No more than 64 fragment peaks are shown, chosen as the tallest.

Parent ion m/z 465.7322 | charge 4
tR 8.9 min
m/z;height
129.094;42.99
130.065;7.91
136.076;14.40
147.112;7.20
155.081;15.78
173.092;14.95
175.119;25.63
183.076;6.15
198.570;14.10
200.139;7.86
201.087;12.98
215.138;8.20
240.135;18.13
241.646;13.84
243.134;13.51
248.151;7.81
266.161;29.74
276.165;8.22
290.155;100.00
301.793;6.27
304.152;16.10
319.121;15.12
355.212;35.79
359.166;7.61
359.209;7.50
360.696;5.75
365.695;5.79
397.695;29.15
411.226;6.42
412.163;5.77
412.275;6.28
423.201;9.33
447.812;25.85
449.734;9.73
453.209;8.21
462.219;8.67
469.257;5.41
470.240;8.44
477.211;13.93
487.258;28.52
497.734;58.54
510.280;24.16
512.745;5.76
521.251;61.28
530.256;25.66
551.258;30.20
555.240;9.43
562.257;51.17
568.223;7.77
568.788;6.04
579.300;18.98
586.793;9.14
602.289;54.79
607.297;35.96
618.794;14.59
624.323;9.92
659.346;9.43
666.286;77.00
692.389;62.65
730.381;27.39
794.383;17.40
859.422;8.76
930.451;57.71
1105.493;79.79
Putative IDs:
* HKPFNLEAEKDQM(ox)TR, 99%
Error: +0.1 ppm
Bond coverage: 12 of 14
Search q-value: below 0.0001
Protein: VHS domain-containing protein (SMACR_03838, A0A8S9A647)
Location: 227-241
Observed mass: 1858.900 Da
Order not shown by the fragments: H1-K2, P3-F4
Peak labels: 175.119: y1, 248.151: b2-H2O, 266.161: b2, 276.165: y2, 304.152: b5-NH3²⁺, 360.696: b6-NH3²⁺, 365.695: y6-CH4SO²⁺, 397.695: y6²⁺, 423.201: y3, 449.734: p-CH4SO⁴⁺, 453.209: y7-H2O²⁺, 462.219: y7²⁺, 487.258: y4-CH4SO, 497.734: y8²⁺, 510.280: b4, 530.256: y9-CH4SO²⁺, 551.258: y4, 562.257: y9²⁺, 602.289: y5-CH4SO, 607.297: b5-NH3, 618.794: y10²⁺, 624.323: b5, 666.286: y5, 730.381: y6-CH4SO, 794.383: y6, 859.422: y7-CH4SO, 930.451: p²⁺, 1105.493: y9-H2O

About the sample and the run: Organism(s): Sordaria macrospora. Conditions of this sample: strain: R19027 (wild type); genotype: wild type; genome: PRJNA391581; material: mycelium; time: 7 days; medium: BMM liquid medium; method: trypsin digestion, pH 8. The digest was prepared with trypsin.